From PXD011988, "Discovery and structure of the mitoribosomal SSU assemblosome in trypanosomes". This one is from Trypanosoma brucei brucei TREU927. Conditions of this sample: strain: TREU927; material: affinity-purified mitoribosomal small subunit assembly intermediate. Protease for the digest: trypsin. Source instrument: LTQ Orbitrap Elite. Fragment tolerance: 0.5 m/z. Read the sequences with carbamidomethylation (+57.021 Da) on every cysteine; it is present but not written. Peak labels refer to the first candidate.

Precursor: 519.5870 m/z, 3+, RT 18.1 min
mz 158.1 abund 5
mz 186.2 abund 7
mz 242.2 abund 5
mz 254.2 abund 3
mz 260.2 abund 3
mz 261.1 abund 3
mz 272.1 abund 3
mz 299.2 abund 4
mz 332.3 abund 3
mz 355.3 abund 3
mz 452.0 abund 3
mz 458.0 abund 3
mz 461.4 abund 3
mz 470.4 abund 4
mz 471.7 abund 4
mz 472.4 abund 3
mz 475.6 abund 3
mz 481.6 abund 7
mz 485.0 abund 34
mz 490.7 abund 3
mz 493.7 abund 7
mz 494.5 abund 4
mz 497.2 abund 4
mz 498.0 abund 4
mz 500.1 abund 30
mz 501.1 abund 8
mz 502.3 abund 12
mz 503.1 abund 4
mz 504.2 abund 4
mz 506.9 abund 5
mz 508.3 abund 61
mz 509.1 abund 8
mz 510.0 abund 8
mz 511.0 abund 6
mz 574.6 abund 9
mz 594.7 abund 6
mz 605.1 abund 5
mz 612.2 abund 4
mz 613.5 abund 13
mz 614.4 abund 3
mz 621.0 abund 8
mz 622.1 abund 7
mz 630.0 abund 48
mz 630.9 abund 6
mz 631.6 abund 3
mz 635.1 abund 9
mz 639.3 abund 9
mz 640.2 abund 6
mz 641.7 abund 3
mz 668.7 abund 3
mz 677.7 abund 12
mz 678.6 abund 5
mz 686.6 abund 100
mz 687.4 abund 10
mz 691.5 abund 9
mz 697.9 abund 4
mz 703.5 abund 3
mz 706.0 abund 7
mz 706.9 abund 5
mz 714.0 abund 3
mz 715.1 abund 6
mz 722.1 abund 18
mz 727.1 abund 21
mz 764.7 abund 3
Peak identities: 261.1 [y2 +NK] | 332.3 [y3 +A] | 485.0 [y4 +D(ca)] | 502.3 [y9++] | 630.0 [y12++ +AAI] | 686.6 [y13++ +L] | 722.1 [y14++ +A] | 186.2 [b2 +NA] | 299.2 [b3 +L] | 691.5 [b7] | 613.5 [b12++] | 621.0 [y12-H2O++] | 677.7 [y13-H2O++]
Top candidate: NALAAIHVAPNDANK with a calcium ion in place of two protons (+37.947 Da); the site is not settled
Match confidence: fairly high
Protein match: RESC1/2 CYTH-like domain-containing protein (28H13.250, Q586X1)
Protein's organism: Trypanosoma brucei
Neutral mass: 1555.739 Da